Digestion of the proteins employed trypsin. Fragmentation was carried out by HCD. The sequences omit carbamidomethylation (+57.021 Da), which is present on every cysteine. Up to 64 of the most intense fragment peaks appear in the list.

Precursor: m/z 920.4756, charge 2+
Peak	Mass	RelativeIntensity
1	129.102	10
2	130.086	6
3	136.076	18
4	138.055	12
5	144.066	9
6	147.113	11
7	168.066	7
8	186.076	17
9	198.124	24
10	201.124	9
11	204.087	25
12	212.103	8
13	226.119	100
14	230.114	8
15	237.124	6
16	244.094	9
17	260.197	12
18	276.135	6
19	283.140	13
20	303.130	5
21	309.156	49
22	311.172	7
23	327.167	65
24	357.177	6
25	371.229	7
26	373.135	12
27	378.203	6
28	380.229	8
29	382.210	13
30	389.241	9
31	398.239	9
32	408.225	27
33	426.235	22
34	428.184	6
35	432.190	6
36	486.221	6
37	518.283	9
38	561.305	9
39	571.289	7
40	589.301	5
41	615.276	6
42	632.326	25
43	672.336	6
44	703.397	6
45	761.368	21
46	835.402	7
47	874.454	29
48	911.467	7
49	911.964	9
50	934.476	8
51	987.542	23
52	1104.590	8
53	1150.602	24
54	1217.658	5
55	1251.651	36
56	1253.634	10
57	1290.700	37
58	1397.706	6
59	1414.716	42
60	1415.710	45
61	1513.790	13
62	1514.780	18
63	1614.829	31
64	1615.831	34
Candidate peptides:
1. PQTVYTYILENEELK, almost certain, 99%
Calculated monoisotopic mass: 1838.9302 Da
Cleavages seen: 13 of 14
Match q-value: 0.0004
Precursor neutral mass: 1838.937 Da
Order taken from the database: P1-Q2
Explained peaks:
mz,ion
147.113,y1
260.197,y2
389.241,y3
518.283,y4
632.326,y5
761.368,y6
874.454,y7
987.542,y8
1150.602,y9
1251.651,y10
1414.716,y11
1513.790,y12
1614.829,y13
226.119,b2
327.167,b3
426.235,b4
589.301,b5
129.102,y1-H2O
130.086,y1-NH3
371.229,y3-H2O
309.156,b3-H2O
408.225,b4-H2O
571.289,b5-H2O
672.336,b6-H2O
835.402,b7-H2O
198.124,a2
398.239,a4
561.305,a5
911.467,precursor-H2O^2+
911.964,precursor-NH3^2+
201.124,internal TV
212.103,internal QT-H2O
230.114,internal QT
244.094,internal EN
357.177,internal LEN
373.135,internal ENE
378.203,internal TYI
428.184,internal YTY
486.221,internal LENE
136.076,imm(Y)
1415.710,y11 isotope
1615.831,y13 isotope